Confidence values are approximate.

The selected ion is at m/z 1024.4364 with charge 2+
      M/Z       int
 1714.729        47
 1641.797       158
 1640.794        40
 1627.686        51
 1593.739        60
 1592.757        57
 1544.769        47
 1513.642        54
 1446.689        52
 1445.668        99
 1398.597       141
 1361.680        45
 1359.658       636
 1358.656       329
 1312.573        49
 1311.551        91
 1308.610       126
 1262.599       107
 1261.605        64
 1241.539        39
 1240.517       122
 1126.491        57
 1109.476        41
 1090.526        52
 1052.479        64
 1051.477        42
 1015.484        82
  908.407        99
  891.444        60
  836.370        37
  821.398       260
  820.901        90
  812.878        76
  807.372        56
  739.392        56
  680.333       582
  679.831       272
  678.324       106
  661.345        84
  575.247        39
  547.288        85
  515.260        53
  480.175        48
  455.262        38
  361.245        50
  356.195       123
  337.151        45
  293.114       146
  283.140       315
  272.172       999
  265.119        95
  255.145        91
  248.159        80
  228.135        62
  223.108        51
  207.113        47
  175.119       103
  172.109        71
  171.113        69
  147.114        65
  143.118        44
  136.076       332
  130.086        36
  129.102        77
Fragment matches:
ion	m/z
y1 +R	175.119
y2 +P	272.172
y4 +QD	515.260
y5 +Y	678.324
y6 +E	807.372
y7 +T	908.407
y8 +W(diox)	1126.491
y9 +N	1240.517
y10 +A	1311.551
y11 +S	1398.597
y12 +D	1513.642
y13 +N	1627.686
b2 +VA	171.113
y2-NH3	255.145
a2	143.118
internal YSND	480.175
Y immonium	136.076
Possible peptides:
- VAYSNDSANW(diox)TEYQDPR 90%
Modified residues: dioxidation on W10
Mass error: +1.3 ppm
Matched intensity: 33%
Residues the ladder does not order: V1-A2, Y3-S4, Q14-D15

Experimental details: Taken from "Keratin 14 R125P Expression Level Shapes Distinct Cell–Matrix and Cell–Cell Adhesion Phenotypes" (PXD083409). The sample under study is from Homo sapiens. Experimental condition: material: integrin adhesion complexes from keratinocytes; time: 72 h culture; extract: DTBP-crosslinked integrin adhesion complex isolation, in-gel trypsin digestion. Proteolysis: trypsin. MS used: Q Exactive HF.